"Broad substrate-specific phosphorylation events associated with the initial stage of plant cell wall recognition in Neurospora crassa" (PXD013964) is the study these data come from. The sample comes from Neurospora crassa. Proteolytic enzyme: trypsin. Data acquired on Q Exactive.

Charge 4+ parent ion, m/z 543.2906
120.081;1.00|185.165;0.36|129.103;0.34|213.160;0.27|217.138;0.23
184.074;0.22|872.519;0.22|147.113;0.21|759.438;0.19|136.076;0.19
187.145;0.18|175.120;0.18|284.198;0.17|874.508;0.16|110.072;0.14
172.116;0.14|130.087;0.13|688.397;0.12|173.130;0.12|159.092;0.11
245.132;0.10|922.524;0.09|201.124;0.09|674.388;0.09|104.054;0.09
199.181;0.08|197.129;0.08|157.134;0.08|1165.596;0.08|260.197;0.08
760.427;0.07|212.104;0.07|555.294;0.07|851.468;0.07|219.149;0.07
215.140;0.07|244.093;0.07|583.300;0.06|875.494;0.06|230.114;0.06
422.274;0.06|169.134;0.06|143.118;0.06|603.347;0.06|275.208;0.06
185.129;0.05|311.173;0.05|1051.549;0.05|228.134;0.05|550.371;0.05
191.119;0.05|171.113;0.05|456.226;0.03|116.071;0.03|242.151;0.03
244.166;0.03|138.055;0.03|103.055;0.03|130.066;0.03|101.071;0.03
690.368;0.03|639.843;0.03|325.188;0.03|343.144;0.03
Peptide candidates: {"MIAGTVFATLNEAWDKFKK": "99%"}
Chemical formula: C101H156N24O27S
Share of listed intensity explained: 42%
Cleavages seen: 11 of 18
Taxon: Neurospora crassa
Measured neutral mass: 2169.133 Da
Marked peaks: {"y1": 147.113, "y2": 275.208, "y3": 422.274, "y4": 550.371, "y6": 851.468, "y7": 922.524, "y8": 1051.549, "y9": 1165.596, "y9^2+": 583.300, "y10^2+": 639.843, "y11^2+": 690.368, "b2": 245.132, "y1-H2O": 129.103, "y1-NH3": 130.087, "b5-H2O": 456.226, "b6-H2O": 555.294, "a2": 217.138, "AGT-H2O internal": 212.104, "AGT internal": 230.114, "IAG internal": 242.151, "imm. M": 104.054, "imm. F": 120.081, "imm. W": 159.092}